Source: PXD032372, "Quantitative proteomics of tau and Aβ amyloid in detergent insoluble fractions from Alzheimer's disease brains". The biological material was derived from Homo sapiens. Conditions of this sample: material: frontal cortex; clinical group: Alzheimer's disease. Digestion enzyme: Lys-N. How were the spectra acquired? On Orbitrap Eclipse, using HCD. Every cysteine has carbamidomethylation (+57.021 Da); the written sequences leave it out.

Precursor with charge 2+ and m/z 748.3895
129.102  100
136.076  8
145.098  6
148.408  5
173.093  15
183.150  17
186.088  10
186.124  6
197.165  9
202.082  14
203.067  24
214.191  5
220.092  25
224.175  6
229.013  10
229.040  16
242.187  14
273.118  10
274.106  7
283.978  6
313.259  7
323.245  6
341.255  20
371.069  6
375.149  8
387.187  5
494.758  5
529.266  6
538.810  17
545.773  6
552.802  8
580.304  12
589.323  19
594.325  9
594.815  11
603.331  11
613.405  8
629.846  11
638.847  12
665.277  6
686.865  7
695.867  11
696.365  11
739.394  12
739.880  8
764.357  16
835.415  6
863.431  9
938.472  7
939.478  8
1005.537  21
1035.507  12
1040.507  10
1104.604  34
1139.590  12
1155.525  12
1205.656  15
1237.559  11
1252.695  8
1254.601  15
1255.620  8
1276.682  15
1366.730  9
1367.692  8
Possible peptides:
#1 KIVSGKDYNVTANS (confidence 99%)
Modified residues: none
Monoisotopic mass: 1494.7678 Da
Precursor mass error: -2.3 ppm
Share of listed intensity explained: 56%
Cleavages seen: 9 of 13
Source protein: L-lactate dehydrogenase A chain (LDHA, P00338)
Position in protein: 76-89
Organism: Homo sapiens
Order not fixed by the main ion series: S4-K6, D7-N9
Interpreted peaks:
129.102  100 [?]
136.076  8 [Imm-Y]
145.098  6 [internal TA-CO]
148.408  5 [?]
173.093  15 [internal TA]
183.150  17 [?]
186.088  10 [internal AN]
186.124  6 [internal GK]
197.165  9 [?]
202.082  14 [y2-H2O]
203.067  24 [y2-NH3]
214.191  5 [a2]
220.092  25 [y2]
224.175  6 [b2-H2O]
229.013  10 [?]
229.040  16 [?]
242.187  14 [b2]
273.118  10 [y3-H2O]
274.106  7 [y3-NH3]
283.978  6 [?]
313.259  7 [a3]
323.245  6 [b3-H2O]
341.255  20 [b3]
371.069  6 [?]
375.149  8 [y4-NH3]
387.187  5 [?]
494.758  5 [b9-NH3(2+)]
529.266  6 [?]
538.810  17 [?]
545.773  6 [?]
552.802  8 [b10(2+)]
580.304  12 [?]
589.323  19 [?]
594.325  9 [b11-H2O(2+)]
594.815  11 [b11-NH3(2+)]
603.331  11 [b11(2+)]
613.405  8 [b6]
629.846  11 [b12-H2O(2+)]
638.847  12 [b12(2+)]
665.277  6 [?]
686.865  7 [b13-H2O(2+)]
695.867  11 [b13(2+)]
696.365  11 [b13(2+)+i]
739.394  12 [p-H2O(2+)]
739.880  8 [p-NH3(2+)]
764.357  16 [?]
835.415  6 [?]
863.431  9 [?]
938.472  7 [?]
939.478  8 [?]
1005.537  21 [b9]
1035.507  12 [?]
1040.507  10 [?]
1104.604  34 [b10]
1139.590  12 [?]
1155.525  12 [y11]
1205.656  15 [b11]
1237.559  11 [y12-NH3]
1252.695  8 [?]
1254.601  15 [y12]
1255.620  8 [?]
1276.682  15 [b12]
1366.730  9 [?]
1367.692  8 [y13]